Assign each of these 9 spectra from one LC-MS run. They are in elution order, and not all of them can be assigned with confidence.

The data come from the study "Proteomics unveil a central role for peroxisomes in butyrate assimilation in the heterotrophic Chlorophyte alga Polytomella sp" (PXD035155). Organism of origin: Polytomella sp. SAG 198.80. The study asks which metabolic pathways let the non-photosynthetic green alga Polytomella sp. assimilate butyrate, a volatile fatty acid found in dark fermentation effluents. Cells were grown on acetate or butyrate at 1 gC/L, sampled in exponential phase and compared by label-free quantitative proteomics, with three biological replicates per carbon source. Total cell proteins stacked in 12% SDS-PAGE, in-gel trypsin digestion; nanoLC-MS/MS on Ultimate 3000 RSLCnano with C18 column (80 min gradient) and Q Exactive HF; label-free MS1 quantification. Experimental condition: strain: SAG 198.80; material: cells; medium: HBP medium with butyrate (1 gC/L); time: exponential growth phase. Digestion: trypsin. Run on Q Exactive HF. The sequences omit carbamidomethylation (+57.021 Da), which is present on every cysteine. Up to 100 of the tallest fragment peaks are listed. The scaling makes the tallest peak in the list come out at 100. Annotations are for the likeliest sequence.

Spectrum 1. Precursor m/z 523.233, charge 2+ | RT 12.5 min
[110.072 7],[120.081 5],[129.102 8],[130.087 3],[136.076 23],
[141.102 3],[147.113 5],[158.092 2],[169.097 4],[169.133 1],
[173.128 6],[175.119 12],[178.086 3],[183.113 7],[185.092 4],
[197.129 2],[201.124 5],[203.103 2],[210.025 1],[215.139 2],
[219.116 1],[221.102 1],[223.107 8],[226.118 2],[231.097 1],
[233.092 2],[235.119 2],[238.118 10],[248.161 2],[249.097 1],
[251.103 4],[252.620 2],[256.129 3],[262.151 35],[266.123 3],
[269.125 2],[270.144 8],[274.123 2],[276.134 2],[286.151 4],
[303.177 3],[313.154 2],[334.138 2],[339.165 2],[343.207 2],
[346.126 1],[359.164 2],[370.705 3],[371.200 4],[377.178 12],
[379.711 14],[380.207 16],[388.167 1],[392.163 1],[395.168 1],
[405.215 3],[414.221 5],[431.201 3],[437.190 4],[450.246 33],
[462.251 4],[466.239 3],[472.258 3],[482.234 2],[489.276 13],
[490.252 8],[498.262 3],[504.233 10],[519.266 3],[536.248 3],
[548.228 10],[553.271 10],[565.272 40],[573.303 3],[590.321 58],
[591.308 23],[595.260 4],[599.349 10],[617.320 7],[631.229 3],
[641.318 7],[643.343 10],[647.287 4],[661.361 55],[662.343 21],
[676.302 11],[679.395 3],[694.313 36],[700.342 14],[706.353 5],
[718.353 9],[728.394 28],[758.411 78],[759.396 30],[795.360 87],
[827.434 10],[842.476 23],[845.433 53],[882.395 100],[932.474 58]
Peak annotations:
  175.119 y1 +R
  303.177 y2 +Q
  450.246 y3 +F
  565.272 y4 +D
  694.313 y5 +E
  795.360 y6 +T
  882.395 y7 +S
  251.103 b2 +YS
  158.092 y1-NH3
  286.151 y2-NH3
  676.302 y5-H2O
  233.092 b2-H2O
  334.138 b3-H2O
  223.107 a2
  346.126 internal TED
  120.081 immonium F
  136.076 immonium Y
What it could be:
- YSTEDFQR	99%
Formula: C45H64N12O17
Calculated monoisotopic mass: 1044.4512 Da
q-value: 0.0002
From protein: Uncharacterized protein (PPAR00522_LOCUS7803, A0A7S0UTY2)
Probable second peptide in the scan: LSSPATLNSR (2+, m/z 523.29): b2 201.124, y2 262.151, y4 489.276, y5 590.321, y6 661.361, y7 758.411, y9 932.474

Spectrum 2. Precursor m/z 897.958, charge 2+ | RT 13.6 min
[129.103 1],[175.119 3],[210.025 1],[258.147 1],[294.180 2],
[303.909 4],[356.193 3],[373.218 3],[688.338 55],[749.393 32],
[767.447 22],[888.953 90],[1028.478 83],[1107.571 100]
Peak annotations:
  175.119 y1 +R
  373.218 y3 +PT
  688.338 y6 +SNN
  1028.478 y10
  749.393 y14^2
  767.447 b7
  1107.571 b11
  356.193 y3-NH3
  888.953 p-H2O^2
What it could be:
- APESLLRPGADSNNPTR	90%
Formula: C74H123N25O27
Calculated monoisotopic mass: 1793.9020 Da
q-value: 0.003
From protein: coproporphyrinogen oxidase (A6XGX0)

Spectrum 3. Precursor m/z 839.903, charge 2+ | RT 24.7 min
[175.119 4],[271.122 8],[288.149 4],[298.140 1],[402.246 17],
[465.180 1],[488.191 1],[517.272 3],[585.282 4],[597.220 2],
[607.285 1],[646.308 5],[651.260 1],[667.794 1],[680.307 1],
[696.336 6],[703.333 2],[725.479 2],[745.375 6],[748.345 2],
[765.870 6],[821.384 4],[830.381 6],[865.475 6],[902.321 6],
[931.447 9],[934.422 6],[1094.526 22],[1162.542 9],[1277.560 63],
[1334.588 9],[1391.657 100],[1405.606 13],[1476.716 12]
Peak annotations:
  175.119 y1 +R
  402.246 y4 +GAV
  517.272 y5 +D
  646.308 y6 +E
  1094.526 y9 +YWV
  1391.657 y12 +PAE
  696.336 y12^2
  288.149 b2 +MR
  585.282 b5 +PAE
  748.345 b6 +Y
  934.422 b7 +W
  1162.542 b9 +VE
  1277.560 b10 +D
  1334.588 b11 +G
  667.794 b11^2
  765.870 y13-NH3^2
  271.122 b2-NH3
  298.140 internal PAE
What it could be:
- MRPAEYWVEDGAVR	99%
Formula: C74H111N21O22S
Calculated monoisotopic mass: 1677.7933 Da
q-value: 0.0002

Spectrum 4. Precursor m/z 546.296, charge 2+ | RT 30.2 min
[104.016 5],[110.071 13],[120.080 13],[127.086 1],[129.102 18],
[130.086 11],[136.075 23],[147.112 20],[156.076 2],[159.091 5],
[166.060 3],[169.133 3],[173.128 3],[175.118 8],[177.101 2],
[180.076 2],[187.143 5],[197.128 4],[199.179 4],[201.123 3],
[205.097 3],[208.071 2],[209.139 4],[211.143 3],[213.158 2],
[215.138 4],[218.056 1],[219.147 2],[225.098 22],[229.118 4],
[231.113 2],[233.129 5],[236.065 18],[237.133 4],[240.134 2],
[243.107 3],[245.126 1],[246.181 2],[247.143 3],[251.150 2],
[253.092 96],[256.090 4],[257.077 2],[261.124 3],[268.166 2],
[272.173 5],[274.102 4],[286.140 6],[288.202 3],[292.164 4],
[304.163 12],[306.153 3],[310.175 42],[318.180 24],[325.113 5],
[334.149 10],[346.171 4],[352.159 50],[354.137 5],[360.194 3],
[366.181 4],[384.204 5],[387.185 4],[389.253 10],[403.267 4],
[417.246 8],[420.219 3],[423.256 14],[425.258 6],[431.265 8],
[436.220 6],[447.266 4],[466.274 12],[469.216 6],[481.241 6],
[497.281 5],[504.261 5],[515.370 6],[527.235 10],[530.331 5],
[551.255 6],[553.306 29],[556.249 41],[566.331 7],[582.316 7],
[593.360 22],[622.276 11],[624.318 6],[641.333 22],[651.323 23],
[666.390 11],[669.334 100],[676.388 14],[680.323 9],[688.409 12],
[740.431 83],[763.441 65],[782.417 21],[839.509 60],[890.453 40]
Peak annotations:
  147.112 y1 +K
  310.175 y2 +Y
  423.256 y3 +L
  593.360 y5 +GL
  740.431 y6 +F
  253.092 b2 +DH
  352.159 b3 +V
  556.249 b5 +FG
  669.334 b6 +L
  782.417 b7 +L
  129.102 y1-H2O
  130.086 y1-NH3
  292.164 y2-H2O
  334.149 b3-H2O
  651.323 b6-H2O
  225.098 a2
  641.333 a6
  177.101 internal FG-CO
  205.097 internal FG
  209.139 internal HV-CO
  219.147 internal VF-CO
  237.133 internal HV
  247.143 internal VF
  304.163 internal VFG
  318.180 internal FGL
  384.204 internal HVF
  417.246 internal VFGL
  431.265 internal FGLL
  110.071 immonium H
  120.080 immonium F
  136.075 immonium Y
What it could be:
- DHVFGLLYK	99%
Formula: C53H78N12O13
Calculated monoisotopic mass: 1090.5811 Da
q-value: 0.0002
From protein: Eukaryotic translation initiation factor 3 subunit L (PPAR00522_LOCUS1055, A0A7S0Y9T6)

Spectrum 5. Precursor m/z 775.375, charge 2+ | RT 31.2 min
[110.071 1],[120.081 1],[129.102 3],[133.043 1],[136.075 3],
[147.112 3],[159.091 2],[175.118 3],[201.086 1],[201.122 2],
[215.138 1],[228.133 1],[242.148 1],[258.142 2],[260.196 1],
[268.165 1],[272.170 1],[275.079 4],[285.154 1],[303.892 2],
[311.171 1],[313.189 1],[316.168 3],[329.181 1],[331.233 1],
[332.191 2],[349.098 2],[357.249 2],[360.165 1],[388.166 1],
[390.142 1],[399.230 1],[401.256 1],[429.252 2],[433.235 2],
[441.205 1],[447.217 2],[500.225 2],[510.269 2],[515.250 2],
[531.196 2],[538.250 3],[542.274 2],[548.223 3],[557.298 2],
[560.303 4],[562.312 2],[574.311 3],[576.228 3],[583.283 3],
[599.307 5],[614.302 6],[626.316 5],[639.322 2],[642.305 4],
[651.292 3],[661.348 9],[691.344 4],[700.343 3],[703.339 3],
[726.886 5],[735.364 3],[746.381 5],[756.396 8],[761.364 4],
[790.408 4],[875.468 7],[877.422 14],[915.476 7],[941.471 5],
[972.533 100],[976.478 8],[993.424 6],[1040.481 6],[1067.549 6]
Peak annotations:
  147.112 y1 +K
  332.191 y3 +GQ
  447.217 y4 +D
  560.303 y5 +I
  691.344 y6 +M
  877.422 y7 +W
  976.478 y8 +V
  129.102 y1-H2O
  258.142 y2-NH3
  268.165 b3-CH4SO
  510.269 b5-CH4SO
  159.091 immonium W
What it could be:
- ALM[Oxidation]NQVWMIDGQK	90%
Formula: C67H108N18O20S2
Calculated monoisotopic mass: 1548.7429 Da
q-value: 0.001

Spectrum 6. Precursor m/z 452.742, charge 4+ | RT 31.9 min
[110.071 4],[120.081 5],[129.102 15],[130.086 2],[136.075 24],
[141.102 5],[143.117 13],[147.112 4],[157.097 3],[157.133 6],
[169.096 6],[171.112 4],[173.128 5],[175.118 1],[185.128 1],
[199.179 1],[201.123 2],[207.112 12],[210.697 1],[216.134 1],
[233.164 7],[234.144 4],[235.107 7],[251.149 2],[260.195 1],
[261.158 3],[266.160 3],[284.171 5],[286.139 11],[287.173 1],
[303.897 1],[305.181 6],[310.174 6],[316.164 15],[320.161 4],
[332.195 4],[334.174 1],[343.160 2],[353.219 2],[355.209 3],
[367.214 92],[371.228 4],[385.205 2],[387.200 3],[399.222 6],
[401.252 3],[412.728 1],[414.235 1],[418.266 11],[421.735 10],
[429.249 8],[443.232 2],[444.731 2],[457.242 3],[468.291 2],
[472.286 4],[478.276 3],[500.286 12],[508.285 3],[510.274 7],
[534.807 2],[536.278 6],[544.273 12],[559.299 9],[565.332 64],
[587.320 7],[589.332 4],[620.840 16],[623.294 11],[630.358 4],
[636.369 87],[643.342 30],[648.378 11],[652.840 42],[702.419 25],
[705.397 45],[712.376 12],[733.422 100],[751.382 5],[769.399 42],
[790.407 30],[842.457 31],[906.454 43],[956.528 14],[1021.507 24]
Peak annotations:
  147.112 y1 +K
  284.171 y2 +H
  355.209 y3 +A
  468.291 y4 +L
  712.376 y6 +PM[Oxidation]
  769.399 y7 +G
  385.205 y7^2
  906.454 y8 +H
  510.274 y9^2 +I
  652.840 y12^2 +GDI
  157.097 b2 +GV
  320.161 b3 +Y
  130.086 y1-NH3
  266.160 y2-H2O
  648.378 y6-CH4SO
  705.397 y7-CH4SO
  842.457 y8-CH4SO
  478.276 y9-CH4SO^2
  620.840 y12-CH4SO^2
  129.102 a2
  286.139 internal IGD
  334.174 internal VYA
  399.222 internal IGDI
  110.071 immonium H
  136.075 immonium Y
What it could be:
- GVYAIGDIIHGPM[Oxidation]LAHK	99%
Formula: C82H130N22O22S
Calculated monoisotopic mass: 1806.9451 Da
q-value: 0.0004
From protein: Dihydrolipoyl dehydrogenase (PPAR00522_LOCUS5763, A0A6U0UY25)

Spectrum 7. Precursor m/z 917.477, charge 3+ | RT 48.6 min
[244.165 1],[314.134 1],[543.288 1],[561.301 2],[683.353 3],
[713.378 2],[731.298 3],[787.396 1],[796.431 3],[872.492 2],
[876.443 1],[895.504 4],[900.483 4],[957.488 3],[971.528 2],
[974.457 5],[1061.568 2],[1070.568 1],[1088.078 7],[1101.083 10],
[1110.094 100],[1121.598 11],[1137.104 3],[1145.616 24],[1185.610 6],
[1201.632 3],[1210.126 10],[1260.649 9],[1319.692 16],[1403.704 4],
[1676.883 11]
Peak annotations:
  683.353 y5
  796.431 y6 +L
  895.504 y7 +V
  1121.598 y9 +PE
  561.301 y9^2
  1319.692 y11 +PT
  1676.883 y14 +PFI
  1061.568 y18^2
  1110.094 y19^2 +P
  1145.616 y20^2 +A
  1210.126 y21^2 +E
  1260.649 y22^2 +T
  1101.083 y19-H2O^2
  1137.104 y20-NH3^2
  1201.632 y21-NH3^2
  314.134 b3-H2O
  543.288 internal PTTSR
What it could be:
- ETTEAPTTSRPFIPTPEVLFYPTR	90%
Formula: C126H192N30O39
Calculated monoisotopic mass: 2749.3963 Da
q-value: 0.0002
From protein: RCC1-like domain-containing protein (PPAR00522_LOCUS16651, A0A7S0VH72)

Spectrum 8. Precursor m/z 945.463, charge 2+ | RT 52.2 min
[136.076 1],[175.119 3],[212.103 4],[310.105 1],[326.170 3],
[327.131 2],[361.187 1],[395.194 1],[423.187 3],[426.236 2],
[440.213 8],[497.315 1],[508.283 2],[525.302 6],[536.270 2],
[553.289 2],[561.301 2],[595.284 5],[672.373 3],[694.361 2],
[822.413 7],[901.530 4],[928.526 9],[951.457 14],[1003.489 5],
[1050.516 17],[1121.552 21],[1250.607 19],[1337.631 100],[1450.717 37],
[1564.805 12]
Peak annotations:
  175.119 y1 +R
  361.187 y3 +AD
  595.284 y5 +AY
  694.361 y6 +V
  822.413 y7 +Q
  951.457 y8 +E
  1050.516 y9 +V
  1121.552 y10 +A
  1250.607 y11 +E
  1337.631 y12 +S
  1450.717 y13 +I
  212.103 b2 +NP
  327.131 b3 +D
  440.213 b4 +L
  553.289 b5 +I
  310.105 b3-NH3
  423.187 b4-NH3
  536.270 b5-NH3
  525.302 a5
  326.170 internal PDL
  136.076 immonium Y
What it could be:
- NPDLISEAVEQVAYADR	99%
Formula: C81H128N22O30
Calculated monoisotopic mass: 1888.9167 Da
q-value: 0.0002
From protein: CobW C-terminal domain-containing protein (PPAR00522_LOCUS6472, A0A7S0YDA2)

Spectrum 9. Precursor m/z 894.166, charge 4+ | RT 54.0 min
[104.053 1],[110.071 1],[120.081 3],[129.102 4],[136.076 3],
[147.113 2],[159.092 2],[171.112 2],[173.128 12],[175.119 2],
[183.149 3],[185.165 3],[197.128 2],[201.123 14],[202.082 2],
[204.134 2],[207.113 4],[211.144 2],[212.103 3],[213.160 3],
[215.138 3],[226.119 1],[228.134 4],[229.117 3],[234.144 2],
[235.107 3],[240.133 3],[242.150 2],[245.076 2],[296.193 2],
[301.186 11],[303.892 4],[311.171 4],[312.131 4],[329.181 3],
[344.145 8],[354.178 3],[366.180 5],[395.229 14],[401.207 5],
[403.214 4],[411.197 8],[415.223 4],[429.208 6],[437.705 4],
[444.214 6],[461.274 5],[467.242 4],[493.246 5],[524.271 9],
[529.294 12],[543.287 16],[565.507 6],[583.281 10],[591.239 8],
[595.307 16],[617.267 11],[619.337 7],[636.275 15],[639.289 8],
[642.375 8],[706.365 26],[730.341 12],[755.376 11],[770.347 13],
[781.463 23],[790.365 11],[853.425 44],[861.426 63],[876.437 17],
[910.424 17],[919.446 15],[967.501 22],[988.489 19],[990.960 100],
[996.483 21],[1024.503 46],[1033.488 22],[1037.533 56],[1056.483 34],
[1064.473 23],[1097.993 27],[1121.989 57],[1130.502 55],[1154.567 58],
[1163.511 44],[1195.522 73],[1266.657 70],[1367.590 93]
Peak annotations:
  147.113 y1 +K
  204.134 y2 +G
  301.186 y3 +P
  781.463 y7
  1154.567 y10 +EED
  706.365 y12^2 +EK
  861.426 y14^2 +FY
  990.960 y17^2 +GSD
  1056.483 y18^2 +M
  1121.989 y19^2 +M
  1195.522 y20^2 +M[Oxidation]
  201.123 b2 +SL
  129.102 y1-H2O
  910.424 y15-NH3^2
  296.193 b3-H2O
  173.128 a2
  242.150 internal IGA
  344.145 internal VED
  104.053 immonium M
  120.081 immonium F
  136.076 immonium Y
What it could be:
- SLIGANSVVEDVM[Oxidation]MMGSDFYEKEEDRPNLPGK	70%
- SLIGANSVVEDVMM[Oxidation]MGSDFYEKEEDRPNLPGK	10%
- SLIGANSVVEDVMMM[Oxidation]GSDFYEKEEDRPNLPGK	5%
From protein: glucose-1-phosphate adenylyltransferase (PPAR00522_LOCUS19355, A0A7S0VIW4)